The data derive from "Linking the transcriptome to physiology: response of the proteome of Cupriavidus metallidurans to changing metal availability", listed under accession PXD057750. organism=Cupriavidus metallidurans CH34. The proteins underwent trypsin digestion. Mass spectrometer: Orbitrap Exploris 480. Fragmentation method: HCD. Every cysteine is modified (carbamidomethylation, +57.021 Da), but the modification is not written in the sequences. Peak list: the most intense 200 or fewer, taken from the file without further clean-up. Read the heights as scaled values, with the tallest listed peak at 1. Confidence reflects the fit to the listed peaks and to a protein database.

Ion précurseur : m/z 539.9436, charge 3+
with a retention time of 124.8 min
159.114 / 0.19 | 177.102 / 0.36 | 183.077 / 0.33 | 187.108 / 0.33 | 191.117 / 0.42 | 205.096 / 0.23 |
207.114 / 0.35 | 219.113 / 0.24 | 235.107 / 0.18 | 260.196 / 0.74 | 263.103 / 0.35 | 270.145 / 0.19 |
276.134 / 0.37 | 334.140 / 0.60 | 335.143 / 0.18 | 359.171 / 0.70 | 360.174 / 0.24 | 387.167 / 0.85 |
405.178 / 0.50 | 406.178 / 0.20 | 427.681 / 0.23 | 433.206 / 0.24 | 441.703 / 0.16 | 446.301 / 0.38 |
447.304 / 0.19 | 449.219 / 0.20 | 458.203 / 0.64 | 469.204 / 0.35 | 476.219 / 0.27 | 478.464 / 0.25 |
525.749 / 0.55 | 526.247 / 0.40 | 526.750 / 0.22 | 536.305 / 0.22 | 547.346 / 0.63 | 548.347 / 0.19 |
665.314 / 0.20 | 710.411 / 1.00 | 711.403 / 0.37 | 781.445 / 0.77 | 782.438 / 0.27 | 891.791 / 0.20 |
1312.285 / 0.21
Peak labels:
- 260.196: y2
- 446.301: y4
- 547.346: y5
- 710.411: y6
- 781.445: y7
- 405.178: b4
- 476.219: b5
- 183.077: b2-H2O
- 387.167: b4-H2O
- 458.203: b5-H2O
- 159.114: internal-SV-CO
- 177.102: internal-GF-CO
- 187.108: internal-SV
- 191.117: internal-FA-CO
- 205.096: internal-GF
- 207.114: internal-AY-CO
- 219.113: internal-FA
- 235.107: internal-AY
- 263.103: internal-FD
- 276.134: internal-AGF
- 334.140: internal-AFD
- 335.143: internal-AFD 13C
- 406.178: b4 13C
- 447.304: y4 13C
- 548.347: y5 13C
Candidate: EAGFAFDVAYTSVLK
Confidence: firm
PTMs: none; Elemental formula: C76H112N16O23; Theoretical neutral mass: 1616.8086 Da; Intensity explained: 67%; Bond coverage: 7 of 14; Protein: 2,3-bisphosphoglycerate-dependent phosphoglycerate mutase (gpmA, Q1LRT9); Protein positions: 45-59; Taxon: Cupriavidus metallidurans; Residues whose order the peaks leave open: E1-F4, F6-V8, S12-V13, L14-K15